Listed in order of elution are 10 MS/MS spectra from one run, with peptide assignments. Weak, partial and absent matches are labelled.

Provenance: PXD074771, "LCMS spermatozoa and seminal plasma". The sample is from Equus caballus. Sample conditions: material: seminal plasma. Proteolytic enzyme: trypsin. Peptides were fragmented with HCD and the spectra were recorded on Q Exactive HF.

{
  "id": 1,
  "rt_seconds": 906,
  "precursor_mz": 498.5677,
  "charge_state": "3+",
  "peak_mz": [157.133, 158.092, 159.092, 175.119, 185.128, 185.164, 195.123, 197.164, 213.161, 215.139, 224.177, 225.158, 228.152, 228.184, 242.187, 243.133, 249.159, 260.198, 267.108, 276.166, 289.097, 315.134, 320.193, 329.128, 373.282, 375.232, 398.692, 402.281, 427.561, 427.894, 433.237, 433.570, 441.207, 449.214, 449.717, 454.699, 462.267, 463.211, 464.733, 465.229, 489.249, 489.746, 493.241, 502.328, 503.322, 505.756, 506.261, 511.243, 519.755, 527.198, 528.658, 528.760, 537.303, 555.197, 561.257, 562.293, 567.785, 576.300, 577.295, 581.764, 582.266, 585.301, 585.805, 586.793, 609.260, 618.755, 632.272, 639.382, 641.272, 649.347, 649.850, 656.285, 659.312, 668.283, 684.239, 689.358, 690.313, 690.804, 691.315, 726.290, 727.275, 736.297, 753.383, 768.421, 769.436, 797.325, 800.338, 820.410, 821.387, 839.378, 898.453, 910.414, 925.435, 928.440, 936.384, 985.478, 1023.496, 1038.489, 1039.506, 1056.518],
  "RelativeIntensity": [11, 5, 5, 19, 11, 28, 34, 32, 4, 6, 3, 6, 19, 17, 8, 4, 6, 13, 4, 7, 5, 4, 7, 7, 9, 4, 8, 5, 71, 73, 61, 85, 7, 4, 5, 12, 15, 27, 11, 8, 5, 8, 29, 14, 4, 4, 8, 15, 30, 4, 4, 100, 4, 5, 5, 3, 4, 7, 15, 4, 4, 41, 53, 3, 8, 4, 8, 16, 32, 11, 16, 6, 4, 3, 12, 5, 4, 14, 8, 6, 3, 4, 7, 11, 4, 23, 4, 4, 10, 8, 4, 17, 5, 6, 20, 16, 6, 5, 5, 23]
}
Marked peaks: y1 175.12 | y2 276.17 | y3 375.23 | y4 462.27 | y5 577.30 | y8 936.38 | y9^2 561.26 | y10^2 641.27 | y11^2 690.80 | b2 213.16 | y1-17 158.09 | y10-18^2 632.27 | a2 185.16
Putative IDs:
1. LVC[+57.0215]K[+57.0215]DDEDSVTR [toss-up]

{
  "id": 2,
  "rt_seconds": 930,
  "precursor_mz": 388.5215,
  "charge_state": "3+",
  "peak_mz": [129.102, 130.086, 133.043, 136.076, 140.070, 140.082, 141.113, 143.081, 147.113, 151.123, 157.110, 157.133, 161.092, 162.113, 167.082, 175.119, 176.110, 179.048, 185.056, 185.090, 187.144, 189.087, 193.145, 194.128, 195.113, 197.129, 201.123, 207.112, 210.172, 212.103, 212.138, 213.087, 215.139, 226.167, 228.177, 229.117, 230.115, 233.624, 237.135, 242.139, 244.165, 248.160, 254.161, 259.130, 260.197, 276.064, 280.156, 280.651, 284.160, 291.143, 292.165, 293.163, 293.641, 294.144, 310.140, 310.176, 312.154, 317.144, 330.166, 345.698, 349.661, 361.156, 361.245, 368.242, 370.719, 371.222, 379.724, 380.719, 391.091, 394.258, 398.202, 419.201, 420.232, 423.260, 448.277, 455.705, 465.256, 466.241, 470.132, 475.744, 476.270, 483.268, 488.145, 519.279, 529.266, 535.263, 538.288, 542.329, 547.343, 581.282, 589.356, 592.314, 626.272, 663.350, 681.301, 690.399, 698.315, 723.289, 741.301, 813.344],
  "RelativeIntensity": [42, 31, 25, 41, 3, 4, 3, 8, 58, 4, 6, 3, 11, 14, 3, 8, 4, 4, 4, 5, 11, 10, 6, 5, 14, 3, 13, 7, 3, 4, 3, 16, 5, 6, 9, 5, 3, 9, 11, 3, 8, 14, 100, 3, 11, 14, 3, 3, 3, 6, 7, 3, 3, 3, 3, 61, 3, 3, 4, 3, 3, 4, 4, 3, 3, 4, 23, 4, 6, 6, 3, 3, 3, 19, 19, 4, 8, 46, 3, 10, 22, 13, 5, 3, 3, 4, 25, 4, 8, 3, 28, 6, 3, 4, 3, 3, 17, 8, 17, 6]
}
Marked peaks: y1 147.11 | y2 310.18 | y3 423.26 | y4 538.29 | y5 698.32 | y5^2 349.66 | y6 813.34 | y7^2 455.71 | b2 254.16 | b3^2 176.11 | b4 466.24 | b4^2 233.62 | b5 626.27 | b6 741.30 | y1-18 129.10 | y1-17 130.09 | y2-18 292.17 | b2-17 237.14 | b6-18 723.29 | a2 226.17 | internal PP 195.11 | internal DI-28 201.12 | internal PN[+0.9840] 213.09 | internal DI 229.12 | internal N[+0.9840]C[+57.0215] 276.06 | internal PPN[+0.9840] 310.14 | internal N[+0.9840]C[+57.0215]D 391.09 | internal PN[+0.9840]C[+57.0215]D 488.15 | imm. C(cam) 133.04 | imm. Y 136.08
Putative IDs:
1. RPPN[+0.9840]C[+57.0215]DIYK [near certain]

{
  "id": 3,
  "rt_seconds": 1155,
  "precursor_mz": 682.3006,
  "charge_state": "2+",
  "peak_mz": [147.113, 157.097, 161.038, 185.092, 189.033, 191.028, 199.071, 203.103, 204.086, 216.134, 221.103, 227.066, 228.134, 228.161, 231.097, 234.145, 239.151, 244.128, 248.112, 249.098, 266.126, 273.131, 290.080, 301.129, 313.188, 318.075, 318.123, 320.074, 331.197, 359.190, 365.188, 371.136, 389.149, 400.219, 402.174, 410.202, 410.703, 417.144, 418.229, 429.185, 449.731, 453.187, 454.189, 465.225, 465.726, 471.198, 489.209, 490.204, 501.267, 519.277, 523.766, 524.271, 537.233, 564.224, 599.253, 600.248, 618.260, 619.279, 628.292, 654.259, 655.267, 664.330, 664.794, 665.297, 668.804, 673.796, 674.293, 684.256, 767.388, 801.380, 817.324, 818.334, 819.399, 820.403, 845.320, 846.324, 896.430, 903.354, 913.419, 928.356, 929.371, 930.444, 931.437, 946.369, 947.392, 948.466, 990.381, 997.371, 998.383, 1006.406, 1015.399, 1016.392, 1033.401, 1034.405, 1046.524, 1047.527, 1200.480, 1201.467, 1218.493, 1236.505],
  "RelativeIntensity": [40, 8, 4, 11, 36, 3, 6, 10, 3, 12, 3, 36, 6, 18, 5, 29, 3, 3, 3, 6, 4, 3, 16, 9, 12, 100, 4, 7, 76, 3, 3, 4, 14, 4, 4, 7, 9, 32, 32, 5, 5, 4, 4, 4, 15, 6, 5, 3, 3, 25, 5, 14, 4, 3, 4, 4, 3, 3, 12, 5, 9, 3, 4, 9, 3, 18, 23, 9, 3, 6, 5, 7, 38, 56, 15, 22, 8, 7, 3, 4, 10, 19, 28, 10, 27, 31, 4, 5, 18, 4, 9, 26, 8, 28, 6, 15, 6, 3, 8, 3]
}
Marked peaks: y1 147.11 | y2 234.15 | y3 331.20 | y4 418.23 | y5 519.28 | y7 819.40 | y7^2 410.20 | y9 1046.52 | y9^2 523.77 | b1 189.03 | b2 318.08 | b3 417.14 | b6 845.32 | b7 946.37 | b8 1033.40 | y2-18 216.13 | y3-18 313.19 | y4-18 400.22 | y5-18 501.27 | y6-18 664.33 | y7-18 801.38 | y8-18^2 465.23 | b7-18 928.36 | b8-18 1015.40 | b10-18^2 600.25 | a1 161.04 | a2 290.08 | a3 389.15 | a6 817.32 | internal SP-28 157.10 | internal SP 185.09 | internal VQ 228.13 | internal QH 266.13 | internal HY 301.13 | internal HYT 402.17 | internal QHY 429.19 | internal HYTS 489.21
Putative IDs:
1. [+27.9949]-C[+57.0215]EVQHYTSPSK [very likely]

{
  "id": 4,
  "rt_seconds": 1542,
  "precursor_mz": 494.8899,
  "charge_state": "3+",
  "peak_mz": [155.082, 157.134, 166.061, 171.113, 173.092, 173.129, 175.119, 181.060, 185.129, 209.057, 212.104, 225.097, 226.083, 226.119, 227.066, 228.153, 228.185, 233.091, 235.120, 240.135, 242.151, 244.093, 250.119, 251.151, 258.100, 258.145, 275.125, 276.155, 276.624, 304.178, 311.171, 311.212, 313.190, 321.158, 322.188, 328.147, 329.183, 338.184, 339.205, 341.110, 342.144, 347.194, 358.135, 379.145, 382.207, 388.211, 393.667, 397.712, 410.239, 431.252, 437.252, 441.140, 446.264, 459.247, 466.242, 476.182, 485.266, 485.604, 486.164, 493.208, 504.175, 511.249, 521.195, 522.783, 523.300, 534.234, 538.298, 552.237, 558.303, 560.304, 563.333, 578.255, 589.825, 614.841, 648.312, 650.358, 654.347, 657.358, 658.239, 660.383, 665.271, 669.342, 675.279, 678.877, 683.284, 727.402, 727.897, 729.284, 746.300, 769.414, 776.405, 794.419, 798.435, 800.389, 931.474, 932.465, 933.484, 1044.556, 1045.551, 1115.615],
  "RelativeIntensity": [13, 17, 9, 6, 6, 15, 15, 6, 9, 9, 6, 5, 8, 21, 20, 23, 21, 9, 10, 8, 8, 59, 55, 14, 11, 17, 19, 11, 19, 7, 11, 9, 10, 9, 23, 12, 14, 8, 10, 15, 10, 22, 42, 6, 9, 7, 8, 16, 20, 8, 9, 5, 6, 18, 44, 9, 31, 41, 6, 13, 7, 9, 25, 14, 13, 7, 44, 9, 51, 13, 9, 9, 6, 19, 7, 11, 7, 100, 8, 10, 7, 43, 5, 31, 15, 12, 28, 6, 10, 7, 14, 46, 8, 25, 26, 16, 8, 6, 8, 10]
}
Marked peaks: y1 175.12 | y2 338.18 | y3 437.25 | y4 538.30 | y5 669.34 | y6 800.39 | y9^2 578.26 | b3 328.15 | b5 552.24 | b5^2 276.62 | b6 683.28 | b6^2 342.14 | y2-17 321.16 | b5-18 534.23 | b6-18 665.27 | a2 171.11
Putative IDs:
1. PTEHSMMMTVYR [near certain]

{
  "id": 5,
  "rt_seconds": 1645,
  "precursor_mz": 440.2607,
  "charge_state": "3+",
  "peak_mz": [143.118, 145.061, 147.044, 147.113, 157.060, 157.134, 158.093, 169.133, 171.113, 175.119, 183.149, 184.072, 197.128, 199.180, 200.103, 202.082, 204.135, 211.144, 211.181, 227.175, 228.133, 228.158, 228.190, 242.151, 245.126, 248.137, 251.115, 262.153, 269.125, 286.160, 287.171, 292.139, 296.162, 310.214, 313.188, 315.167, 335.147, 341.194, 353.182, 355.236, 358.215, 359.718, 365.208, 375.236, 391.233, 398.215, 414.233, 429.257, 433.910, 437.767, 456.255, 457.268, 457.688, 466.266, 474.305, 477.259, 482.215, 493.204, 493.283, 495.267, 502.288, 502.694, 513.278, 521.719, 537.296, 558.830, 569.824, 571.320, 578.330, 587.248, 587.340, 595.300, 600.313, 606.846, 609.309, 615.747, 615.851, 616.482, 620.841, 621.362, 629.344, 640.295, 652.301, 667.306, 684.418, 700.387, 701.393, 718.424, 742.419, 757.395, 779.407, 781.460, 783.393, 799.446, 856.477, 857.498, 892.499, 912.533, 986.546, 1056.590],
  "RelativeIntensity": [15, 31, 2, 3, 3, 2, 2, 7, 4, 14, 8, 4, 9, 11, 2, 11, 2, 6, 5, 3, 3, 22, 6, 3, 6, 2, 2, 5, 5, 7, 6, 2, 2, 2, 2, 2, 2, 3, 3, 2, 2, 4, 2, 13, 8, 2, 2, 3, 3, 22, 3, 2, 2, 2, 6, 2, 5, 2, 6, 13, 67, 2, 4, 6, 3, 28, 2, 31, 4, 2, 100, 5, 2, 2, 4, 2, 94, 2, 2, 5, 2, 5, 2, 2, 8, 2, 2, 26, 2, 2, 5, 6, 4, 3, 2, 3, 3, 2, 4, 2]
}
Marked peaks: y1 147.11 | y2 204.14 | y3 341.19 | y4 398.22 | y5 495.27 | y5^2 248.14 | y6 609.31 | y9 892.50 | b2 227.18 | b3 355.24 | a2 199.18
Putative IDs:
1. LLQALGLNPGHGK as its M+1 isotope [very likely]

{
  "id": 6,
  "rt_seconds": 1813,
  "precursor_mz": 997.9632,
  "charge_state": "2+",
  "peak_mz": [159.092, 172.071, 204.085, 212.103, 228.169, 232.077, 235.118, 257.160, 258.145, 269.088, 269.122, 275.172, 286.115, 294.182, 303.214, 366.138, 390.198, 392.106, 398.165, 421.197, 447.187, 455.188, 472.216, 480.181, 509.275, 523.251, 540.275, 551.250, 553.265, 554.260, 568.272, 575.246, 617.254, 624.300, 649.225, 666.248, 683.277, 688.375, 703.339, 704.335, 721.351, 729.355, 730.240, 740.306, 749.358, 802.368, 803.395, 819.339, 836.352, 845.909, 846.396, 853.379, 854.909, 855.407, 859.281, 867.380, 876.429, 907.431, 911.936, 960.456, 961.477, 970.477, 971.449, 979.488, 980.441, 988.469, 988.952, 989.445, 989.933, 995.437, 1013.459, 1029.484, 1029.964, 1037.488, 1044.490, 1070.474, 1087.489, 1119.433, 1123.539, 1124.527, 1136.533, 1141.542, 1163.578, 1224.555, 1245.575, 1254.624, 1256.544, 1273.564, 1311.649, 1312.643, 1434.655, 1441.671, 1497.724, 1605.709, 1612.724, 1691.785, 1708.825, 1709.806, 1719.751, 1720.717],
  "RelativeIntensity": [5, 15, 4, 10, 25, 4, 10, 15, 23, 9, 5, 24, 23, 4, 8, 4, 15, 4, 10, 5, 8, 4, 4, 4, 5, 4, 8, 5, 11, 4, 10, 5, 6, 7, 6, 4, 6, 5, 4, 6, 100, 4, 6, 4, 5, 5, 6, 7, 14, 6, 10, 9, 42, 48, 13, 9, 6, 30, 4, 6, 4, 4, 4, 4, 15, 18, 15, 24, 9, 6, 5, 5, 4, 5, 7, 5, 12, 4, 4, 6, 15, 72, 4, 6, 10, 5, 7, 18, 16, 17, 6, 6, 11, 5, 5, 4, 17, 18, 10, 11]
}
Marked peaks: y2 275.17 | y3 390.20 | y4 553.27 | y5 624.30 | y6 721.35 | y7 907.43 | y8 1044.49 | y9 1141.54 | y10 1254.62 | y11 1311.65 | y13 1497.72 | y13^2 749.36 | y15 1708.83 | y15^2 854.91 | y16^2 911.94 | b2 172.07 | b3 286.12 | b7 683.28 | b8 740.31 | b9 853.38 | b11 1087.49 | b12 1273.56 | b14 1441.67 | b16 1719.75 | y2-18 257.16 | y2-17 258.15 | y6-18 703.34 | y6-17 704.34 | y9-18 1123.54 | y9-17 1124.53 | y15-17 1691.79 | y15-18^2 845.91 | y15-17^2 846.40 | b3-17 269.09 | b4-17 366.14 | b5-17 480.18 | b7-17 666.25 | b9-17 836.35 | b11-17 1070.47 | b12-17 1256.54 | a12 1245.58 | parent-18^2 988.47 | parent-17^2 988.95 | internal NP 212.10 | internal PH 235.12 | internal GNP 269.12 | internal PNGE 398.17 | internal PHW 421.20 | internal PAYD 447.19 | internal PNGEG 455.19 | internal PNGEGL 568.27 | internal PAYDQ 575.25 | imm. W 159.09 | y15^2 iso1 855.41 | parent-17^2 iso1 989.45 | y11 iso1 1312.64
Putative IDs:
1. NGNPNGEGLPHWPAYDQK as its M+1 isotope [near certain]

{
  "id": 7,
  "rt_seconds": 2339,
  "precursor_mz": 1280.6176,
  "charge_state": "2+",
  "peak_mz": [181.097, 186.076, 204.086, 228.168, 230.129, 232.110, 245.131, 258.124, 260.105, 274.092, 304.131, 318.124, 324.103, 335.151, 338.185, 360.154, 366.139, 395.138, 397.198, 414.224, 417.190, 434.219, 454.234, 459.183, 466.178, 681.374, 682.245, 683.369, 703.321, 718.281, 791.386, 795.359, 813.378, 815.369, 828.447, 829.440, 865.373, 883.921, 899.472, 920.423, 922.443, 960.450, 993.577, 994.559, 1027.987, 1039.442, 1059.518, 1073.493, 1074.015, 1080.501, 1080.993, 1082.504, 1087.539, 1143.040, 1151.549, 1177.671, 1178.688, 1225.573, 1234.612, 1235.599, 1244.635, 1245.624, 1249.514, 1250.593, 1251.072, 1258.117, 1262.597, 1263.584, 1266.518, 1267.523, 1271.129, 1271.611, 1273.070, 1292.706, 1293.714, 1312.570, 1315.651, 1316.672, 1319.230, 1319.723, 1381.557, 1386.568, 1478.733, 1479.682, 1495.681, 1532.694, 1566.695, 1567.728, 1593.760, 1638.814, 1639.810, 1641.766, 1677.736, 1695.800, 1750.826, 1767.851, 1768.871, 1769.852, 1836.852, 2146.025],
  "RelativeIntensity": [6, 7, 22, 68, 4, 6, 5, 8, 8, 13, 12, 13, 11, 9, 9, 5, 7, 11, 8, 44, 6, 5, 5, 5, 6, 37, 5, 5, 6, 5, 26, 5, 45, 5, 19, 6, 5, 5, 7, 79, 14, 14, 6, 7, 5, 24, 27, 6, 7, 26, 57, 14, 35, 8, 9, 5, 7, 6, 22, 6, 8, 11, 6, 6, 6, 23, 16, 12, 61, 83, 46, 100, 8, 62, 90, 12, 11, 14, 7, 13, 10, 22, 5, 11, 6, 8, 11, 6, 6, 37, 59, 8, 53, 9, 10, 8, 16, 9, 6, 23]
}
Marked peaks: y2 335.15 | y3 434.22 | y7 791.39 | y8 920.42 | y11 1266.52 | y12 1381.56 | b2 258.12 | b3 414.22 | b9 993.58 | b11 1177.67 | b12 1292.71 | b15 1638.81 | b16 1767.85 | y2-17 318.12 | y3-17 417.19 | y6-17 703.32 | y11-17 1249.51 | y22-17^2 1235.60 | b3-17 397.20 | b16-17 1750.83 | a2 230.13 | y11 iso1 1267.52 | b12 iso1 1293.71 | b15 iso1 1639.81
Putative IDs:
1. AWRPALNLAALDC[+57.0215]ADEANTAVC[+57.0215]R as its M+2 isotope [very likely]

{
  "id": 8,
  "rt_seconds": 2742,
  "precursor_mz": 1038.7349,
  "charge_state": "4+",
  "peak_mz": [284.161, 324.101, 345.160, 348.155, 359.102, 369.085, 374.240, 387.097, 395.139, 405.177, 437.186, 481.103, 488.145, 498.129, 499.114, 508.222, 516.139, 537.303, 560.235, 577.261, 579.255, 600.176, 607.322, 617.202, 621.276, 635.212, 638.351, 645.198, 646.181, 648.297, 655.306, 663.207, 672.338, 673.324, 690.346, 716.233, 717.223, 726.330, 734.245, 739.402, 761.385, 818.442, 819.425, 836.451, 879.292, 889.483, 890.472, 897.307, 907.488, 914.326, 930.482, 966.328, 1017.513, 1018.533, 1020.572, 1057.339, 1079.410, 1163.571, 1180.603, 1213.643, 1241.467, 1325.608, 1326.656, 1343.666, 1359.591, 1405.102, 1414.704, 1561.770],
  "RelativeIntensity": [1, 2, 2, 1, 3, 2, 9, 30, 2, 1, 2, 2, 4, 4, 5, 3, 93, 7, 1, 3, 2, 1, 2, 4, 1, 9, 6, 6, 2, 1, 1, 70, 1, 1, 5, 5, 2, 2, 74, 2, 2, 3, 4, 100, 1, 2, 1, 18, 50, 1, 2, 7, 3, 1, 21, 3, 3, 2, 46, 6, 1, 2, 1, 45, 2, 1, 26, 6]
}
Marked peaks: y4 621.28 | y7 930.48 | y8 1017.51 | y10 1213.64 | y10^2 607.32 | b3 345.16
Putative IDs:
1. AC[+57.0215]LWDNSYLKPM[+15.9949]EYSHFYNTGAC[+57.0215]IPVSPLVC[+57.0215]QWK as its M+1 isotope [toss-up]
2. AC[+57.0215]LW[+15.9949]DNSYLKPMEYSHFYNTGAC[+57.0215]IPVSPLVC[+57.0215]QWK as its M+1 isotope [long shot]

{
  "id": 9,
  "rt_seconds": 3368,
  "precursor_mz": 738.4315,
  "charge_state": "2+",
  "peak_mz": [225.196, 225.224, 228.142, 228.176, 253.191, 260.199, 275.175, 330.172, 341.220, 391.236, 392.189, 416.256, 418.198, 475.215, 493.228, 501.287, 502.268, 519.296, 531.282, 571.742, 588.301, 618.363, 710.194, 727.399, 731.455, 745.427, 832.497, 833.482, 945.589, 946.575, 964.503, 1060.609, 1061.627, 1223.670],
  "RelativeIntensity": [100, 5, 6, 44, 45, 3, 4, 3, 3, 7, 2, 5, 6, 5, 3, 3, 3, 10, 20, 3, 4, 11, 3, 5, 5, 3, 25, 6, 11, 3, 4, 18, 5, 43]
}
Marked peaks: y2 260.20 | y3 391.24 | y4 519.30 | y5 618.36 | y6 731.46 | y7 832.50 | y8 945.59 | y9 1060.61 | y10 1223.67 | b2 253.19 | b3 416.26 | b4 531.28 | b6 745.43 | y4-18 501.29 | y4-17 502.27 | b6-18 727.40 | a2 225.20 | internal IVQ 341.22 | internal YDIT 493.23
Putative IDs:
1. [+26.0157]-LLYDITIVQMIK [very likely]

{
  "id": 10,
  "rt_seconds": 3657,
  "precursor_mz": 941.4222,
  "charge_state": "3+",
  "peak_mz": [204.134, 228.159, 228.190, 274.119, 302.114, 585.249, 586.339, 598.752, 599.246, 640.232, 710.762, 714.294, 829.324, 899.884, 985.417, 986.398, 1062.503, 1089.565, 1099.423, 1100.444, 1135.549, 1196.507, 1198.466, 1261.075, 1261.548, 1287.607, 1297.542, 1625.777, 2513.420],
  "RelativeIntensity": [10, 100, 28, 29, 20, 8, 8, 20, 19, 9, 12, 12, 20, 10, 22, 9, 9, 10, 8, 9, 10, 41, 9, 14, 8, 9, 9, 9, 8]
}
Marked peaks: y4 585.25 | y5 714.29 | y6 829.32 | y8 985.42 | y9 1100.44 | y10^2 599.25 | y15^2 899.88 | y18^2 1062.50 | y21^2 1261.08 | b2 302.11 | b13 1625.78 | a2 274.12
Putative IDs:
1. DWSFYLLVHTDFTPN[+0.9840]GVDEYSC[+57.0215]R [toss-up]